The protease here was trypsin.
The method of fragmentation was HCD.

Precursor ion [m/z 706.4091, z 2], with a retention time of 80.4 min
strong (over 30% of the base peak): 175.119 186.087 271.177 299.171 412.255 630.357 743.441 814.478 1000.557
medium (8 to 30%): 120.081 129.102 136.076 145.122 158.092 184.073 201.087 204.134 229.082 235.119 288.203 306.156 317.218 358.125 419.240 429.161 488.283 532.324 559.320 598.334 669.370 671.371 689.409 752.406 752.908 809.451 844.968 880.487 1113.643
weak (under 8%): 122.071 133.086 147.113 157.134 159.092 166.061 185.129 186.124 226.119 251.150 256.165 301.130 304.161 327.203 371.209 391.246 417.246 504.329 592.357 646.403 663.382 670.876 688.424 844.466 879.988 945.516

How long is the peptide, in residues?
Number of residues: 13.

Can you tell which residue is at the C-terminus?
Arginine, i.e. R.

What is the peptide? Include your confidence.
* [Carbamyl]-AALLWALAAALER, 0.99

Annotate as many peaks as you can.
- 299.171: b3
- 1000.557: y9
- 186.087: b2
- 175.119: y1
- 814.478: y8
- 412.255: b4
- 743.441: y7
- 630.357: y6
- 271.177: a3
- 1113.643: y10
- 559.320: y5
- 488.283: y4
- 598.334: b5
- 669.370: b6
- 158.092: a2
- 256.165: internal ALA
- 185.129: internal AL
- 417.246: y3
- 159.092: Imm-W
- 304.161: y2
- 157.134: internal AL-CO
- 371.209: internal LWA
- 327.203: internal ALAA